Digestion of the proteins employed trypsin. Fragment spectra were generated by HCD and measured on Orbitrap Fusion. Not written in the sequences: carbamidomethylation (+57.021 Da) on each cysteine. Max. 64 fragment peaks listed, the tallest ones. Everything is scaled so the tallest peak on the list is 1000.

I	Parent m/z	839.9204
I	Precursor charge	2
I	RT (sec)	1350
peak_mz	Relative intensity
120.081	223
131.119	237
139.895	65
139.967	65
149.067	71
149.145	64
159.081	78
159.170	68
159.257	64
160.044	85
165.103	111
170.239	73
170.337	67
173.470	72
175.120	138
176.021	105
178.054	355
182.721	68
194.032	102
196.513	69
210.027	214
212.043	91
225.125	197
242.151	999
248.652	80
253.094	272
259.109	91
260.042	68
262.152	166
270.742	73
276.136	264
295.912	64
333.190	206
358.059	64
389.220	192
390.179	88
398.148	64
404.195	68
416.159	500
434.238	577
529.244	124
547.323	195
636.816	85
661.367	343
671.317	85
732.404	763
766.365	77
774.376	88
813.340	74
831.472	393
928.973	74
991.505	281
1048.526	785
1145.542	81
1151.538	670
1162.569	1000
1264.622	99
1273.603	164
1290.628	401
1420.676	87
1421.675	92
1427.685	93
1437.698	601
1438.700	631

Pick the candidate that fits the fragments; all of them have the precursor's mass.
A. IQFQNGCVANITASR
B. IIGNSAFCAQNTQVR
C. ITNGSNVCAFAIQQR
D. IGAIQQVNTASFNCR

A, peptide IQFQNGCVANITASR.

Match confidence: 99%
Peaks accounted for: y11 = 1162.569, b2 = 242.151, y10 = 1048.526, y7 = 732.404, y13 isotope = 1438.700, y13 = 1437.698, y4 = 434.238, y12 = 1290.628, y8 = 831.472, y6 = 661.367, y9 = 991.505, QF internal = 276.136, immonium F = 120.081, y3 = 333.190, b2-NH3 = 225.125, y5 = 547.323, b3 = 389.220, y2 = 262.152, y12-NH3 = 1273.603, y1 = 175.120, y13-NH3 isotope = 1421.675, FQN internal = 390.179, y14-H2O^2+ = 774.376, y13-NH3 = 1420.676, y12-H2O^2+ = 636.816, b6-NH3 = 671.317, y11-NH3 = 1145.542, QFQ internal = 404.195